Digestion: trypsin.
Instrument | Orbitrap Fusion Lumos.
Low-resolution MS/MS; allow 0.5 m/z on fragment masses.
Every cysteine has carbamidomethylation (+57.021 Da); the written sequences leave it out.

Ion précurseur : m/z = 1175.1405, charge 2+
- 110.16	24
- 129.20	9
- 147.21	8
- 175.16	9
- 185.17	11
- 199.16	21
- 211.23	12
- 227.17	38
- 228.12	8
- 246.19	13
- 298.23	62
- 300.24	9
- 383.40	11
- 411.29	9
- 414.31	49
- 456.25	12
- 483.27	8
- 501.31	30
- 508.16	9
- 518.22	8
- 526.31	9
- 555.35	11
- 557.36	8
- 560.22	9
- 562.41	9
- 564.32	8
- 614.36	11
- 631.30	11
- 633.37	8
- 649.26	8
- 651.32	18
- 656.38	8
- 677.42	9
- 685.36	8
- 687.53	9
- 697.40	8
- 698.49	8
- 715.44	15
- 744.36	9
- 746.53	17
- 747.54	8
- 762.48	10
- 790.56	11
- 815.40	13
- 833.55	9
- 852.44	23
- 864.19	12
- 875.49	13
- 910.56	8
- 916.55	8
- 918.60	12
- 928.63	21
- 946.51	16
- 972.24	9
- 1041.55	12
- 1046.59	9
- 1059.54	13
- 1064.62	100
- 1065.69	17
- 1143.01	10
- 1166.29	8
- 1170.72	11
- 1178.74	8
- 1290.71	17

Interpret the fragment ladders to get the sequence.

For the precursor at m/z 1175.1405 in charge state 2+, the neutral mass is 2348.266 Da.

Starting from water plus a proton (19.018), the y series reads from the C-terminus:
y1 147.21: +128.19 = K/Q
y2 246.19: +98.98 = V
y4 414.31: +168.12 = possibly A + P
y5 501.31: +87.00 = S
y6 614.36: +113.05 = L/I
y7 715.44: +101.08 = T
y8 852.44: +137.00 = H
y10 1064.62: +212.18 = possibly D + P, or L/I + V
y12 1290.71: +226.09 = possibly E + P, or L/I + L/I
How far from the last y ion to MH+? 1058.56 = a gap of unknown composition

Series: b; read from: N-terminus; start: a proton (1.007):
b2 227.17: +226.16 = possibly E + P, or L/I + L/I
b3 298.23: +71.06 = A
b4 411.29: +113.06 = L/I
b5 526.31: +115.02 = D
b? 946.51: +420.20 = a gap of unknown composition
b? 1059.54: +113.03 = L/I

Reading, N- to C-terminus: {226.16}ALD{420.20}L{226.09}{212.18}HTLS{168.12}V(K/Q) (unresolved stretches are given as masses). L = Leu or Ile.

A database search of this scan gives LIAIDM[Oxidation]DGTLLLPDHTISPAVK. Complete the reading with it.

Gap 226.16 -> LI (226.168)
Gap 420.20 -> M[Oxidation]DGT (420.131)
Gap 226.09 -> LL (226.168)
Gap 212.18 -> PD (212.080)
Gap 168.12 -> PA (168.090)
Whole peptide: calculated 2348.266 Da, measured 2348.266.

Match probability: 99%
Matched peaks:
- 147.21: y1
- 246.19: y2
- 414.31: y4
- 501.31: y5
- 614.36: y6
- 715.44: y7
- 852.44: y8
- 1064.62: y10
- 1290.71: y12
- 227.17: b2
- 298.23: b3
- 411.29: b4
- 526.31: b5
- 946.51: b9
- 1059.54: b10
- 129.20: y1-H2O
- 300.24: y3-NH3
- 483.27: y5-H2O
- 697.40: y7-H2O
- 698.49: y7-NH3
- 1046.59: y10-H2O
- 656.38: b6-NH3
- 1041.55: b10-H2O
- 199.16: a2
- 383.40: a4
- 1166.29: parent-H2O++
- 110.16: imm(H)
- 1065.69: y10 isotope